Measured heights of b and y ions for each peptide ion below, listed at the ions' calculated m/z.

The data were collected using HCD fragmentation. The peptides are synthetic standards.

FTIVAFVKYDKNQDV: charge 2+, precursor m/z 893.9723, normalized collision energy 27
249.123	41	b2+
362.207	47	b3+
461.276	35	b4+
475.215	12	y4+
532.313	24	b5+
603.310	18	y5+
663.838	29	y11++
679.381	29	b6+
713.372	41	y12++
718.337	12	y6+
769.914	41	y13++
777.919	41	b13++
820.438	24	y14++
835.433	100	b14++
881.400	35	y7+
1009.495	65	y8+
1069.608	12	b9+
1108.563	47	y9+
1184.635	18	b10+
1255.632	59	y10+
1312.730	12	b11+
1326.669	76	y11+
1425.737	24	y12+
1426.773	18	b12+

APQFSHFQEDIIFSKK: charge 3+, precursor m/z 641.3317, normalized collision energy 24
147.113	19	y1+
169.097	38	b2+
297.156	10	b3+
362.240	10	y3+
368.242	5	y6++
444.224	10	b4+
472.225	19	b8++
509.308	33	y4+
536.746	14	b9++
594.259	43	b10++
622.392	38	y5+
627.840	24	y10++
650.801	29	b11++
668.315	10	b6+
696.370	14	y11++
707.344	5	b12++
735.476	14	y6+
739.886	38	y12++
813.420	86	y13++
815.383	5	b7+
850.503	14	y7+
877.449	100	y14++
925.975	24	y15++
979.546	14	y8+
1107.604	5	y9+
1187.512	10	b10+

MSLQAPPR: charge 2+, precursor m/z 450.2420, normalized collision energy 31
175.119	15	y1+
219.080	25	b2+
272.172	6	y2+
284.664	5	y5++
332.164	5	b3+
341.206	4	y6++
369.224	62	y3+
440.262	100	y4+
460.222	3	b4+
531.260	3	b5+
568.320	80	y5+
681.404	37	y6+
768.436	50	y7+

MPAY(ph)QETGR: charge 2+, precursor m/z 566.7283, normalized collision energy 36
175.119	6	y1+
229.101	3	b2+
232.140	6	y2+
300.138	8	b3+
333.188	13	y3+
452.682	2	y7++
462.231	9	y4+
501.208	100	y8++
543.167	1	b4+
590.289	14	y5+
833.319	29	y6+
904.356	55	y7+
1001.409	30	y8+

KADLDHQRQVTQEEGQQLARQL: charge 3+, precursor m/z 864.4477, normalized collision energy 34
132.102	6	y1+
200.139	15	b2+
260.160	9	y2+
315.166	28	b3+
416.262	21	y3+
482.752	19	b8++
487.299	43	y4+
543.277	32	b5+
546.781	30	b9++
596.315	19	b10++
600.383	34	y5+
646.839	19	b11++
680.336	17	b6+
710.868	17	b12++
728.441	23	y6+
775.390	21	b13++
839.911	13	b14++
856.500	17	y7+
868.422	11	b15++
892.474	23	y15++
913.521	66	y8+
932.451	15	b16++
956.503	23	y16++
1025.033	100	y17++
1042.564	38	y9+
1082.546	36	y18++
1139.088	26	y19++
1171.607	23	y10+
1196.602	23	y20++
1232.120	26	y21++
1299.665	11	y11+
1400.713	13	y12+

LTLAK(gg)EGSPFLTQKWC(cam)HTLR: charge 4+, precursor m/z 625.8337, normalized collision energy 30
175.119	12	y1+
215.139	60	b2+
389.251	7	y3+
399.260	4	b4+
414.235	3	b7++
448.240	8	y10+++
500.761	10	y7++
526.310	14	y4+
529.614	88	y12+++
564.790	6	y8++
615.314	64	y9++
671.856	63	y10++
686.340	20	y5+
701.358	49	y16+++
725.037	55	y17+++
745.390	52	y11++
762.732	39	y18+++
793.917	100	y12++
796.414	18	y19+++
827.462	5	b7+
837.433	14	y13++
865.943	71	y14++
872.420	26	y6+
914.494	16	b8+
930.465	70	y15++
1000.515	11	y7+
1051.534	13	y16++
1128.573	6	y8+
1229.621	7	y9+

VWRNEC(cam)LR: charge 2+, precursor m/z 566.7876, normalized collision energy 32
175.119	100	y1+
286.155	31	b2+
288.203	14	y2+
423.190	11	b6++
424.214	24	y6++
442.256	26	b3+
448.234	53	y3+
517.253	31	y7++
556.299	15	b4+
577.276	17	y4+
685.342	47	b5+
691.319	91	y5+
845.372	49	b6+
847.420	5	y6+
958.456	55	b7+

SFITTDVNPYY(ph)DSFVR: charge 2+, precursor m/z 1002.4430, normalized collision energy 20
175.119	5	y1+
348.192	7	b3+
449.239	17	b4+
665.314	7	b6+
764.383	30	b7+
828.851	29	y13++
866.344	8	y6+
878.425	24	b8+
885.393	31	y14++
1126.460	100	y8+
1240.503	74	y9+
1339.572	16	y10+
1454.599	17	y11+
1555.646	9	y12+